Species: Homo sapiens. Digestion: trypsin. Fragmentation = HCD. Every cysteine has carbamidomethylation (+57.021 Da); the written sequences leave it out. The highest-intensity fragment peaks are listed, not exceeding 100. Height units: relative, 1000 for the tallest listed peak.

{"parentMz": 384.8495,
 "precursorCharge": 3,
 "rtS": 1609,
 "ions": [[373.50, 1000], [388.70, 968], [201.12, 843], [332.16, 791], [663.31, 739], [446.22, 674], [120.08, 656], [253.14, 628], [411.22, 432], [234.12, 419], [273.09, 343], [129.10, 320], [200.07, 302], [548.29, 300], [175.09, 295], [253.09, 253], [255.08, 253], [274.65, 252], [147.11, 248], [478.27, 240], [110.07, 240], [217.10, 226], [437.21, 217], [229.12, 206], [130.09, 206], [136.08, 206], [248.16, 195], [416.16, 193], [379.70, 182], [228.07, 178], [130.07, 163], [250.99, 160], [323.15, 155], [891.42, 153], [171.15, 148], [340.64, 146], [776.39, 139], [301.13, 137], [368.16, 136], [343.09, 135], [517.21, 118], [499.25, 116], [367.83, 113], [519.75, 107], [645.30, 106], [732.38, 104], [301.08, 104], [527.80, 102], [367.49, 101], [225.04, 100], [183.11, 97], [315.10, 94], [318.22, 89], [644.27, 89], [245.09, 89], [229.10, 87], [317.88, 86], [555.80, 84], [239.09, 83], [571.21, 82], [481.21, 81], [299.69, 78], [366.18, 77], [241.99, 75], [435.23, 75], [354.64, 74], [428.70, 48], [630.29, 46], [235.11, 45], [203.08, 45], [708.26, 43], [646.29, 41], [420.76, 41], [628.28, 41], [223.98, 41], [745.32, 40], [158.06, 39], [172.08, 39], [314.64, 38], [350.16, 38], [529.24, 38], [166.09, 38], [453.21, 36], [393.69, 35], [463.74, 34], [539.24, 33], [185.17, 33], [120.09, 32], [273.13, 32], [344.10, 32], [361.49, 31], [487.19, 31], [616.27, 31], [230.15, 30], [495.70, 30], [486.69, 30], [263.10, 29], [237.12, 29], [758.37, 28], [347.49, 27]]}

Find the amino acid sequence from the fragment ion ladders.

In neutral form, the 3+ precursor at m/z 384.8495 has a mass of 1151.527 Da.

Start at 19.018 (water plus a proton) and follow the y series from the C-terminus:
y1 147.11: +128.09 = K
y2 248.16: +101.05 = T
y3 411.22: +163.06 = Y
y4 548.29: +137.07 = H
y5 663.31: +115.02 = maybe D
y6 776.39: +113.08 = L/I
y7 891.42: +115.03 = D
From the end of the y ladder to the whole peptide (MH+): 261.11 = a mass that would fit F + N

Putting the steps together: [261.11]DL[115.02]HYTK. This is not a full sequence. L stands for leucine or isoleucine, which have the same mass.

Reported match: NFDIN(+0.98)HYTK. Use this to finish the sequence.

261.11: NF, 261.111 by calculation
115.02: N(+0.98), 115.027 by calculation
Peptide mass: 1151.525 Da (calculated).

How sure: confident, 99%
Assignments: 110.07 [H immonium], 120.08 [F immonium], 129.10 [y1-H2O], 130.09 [y1-NH3], 136.08 [Y immonium], 147.11 [y1], 201.12 [DI-CO internal], 229.12 [DI internal], 230.15 [y2-H2O], 234.12 [a2], 235.11 [FD-CO internal], 245.09 [b2-NH3], 248.16 [y2], 253.09 [N(+0.98)H internal], 263.10 [FD internal], 273.13 [HY-CO internal], 274.65 [y4++], 301.13 [HY internal], 323.15 [y5-H2O++], 332.16 [y5++], 366.18 [IN(+0.98)H internal], 379.70 [y6-H2O++], 388.70 [y6++], 411.22 [y3], 416.16 [N(+0.98)HY internal], 437.21 [y7-H2O++], 446.22 [y7++], 481.21 [DIN(+0.98)H internal], 517.21 [N(+0.98)HYT internal], 519.75 [y8++], 529.24 [IN(+0.98)HY internal], 548.29 [y4], 645.30 [y5-H2O], 646.29 [y5-NH3], 663.31 [y5], 776.39 [y6], 891.42 [y7]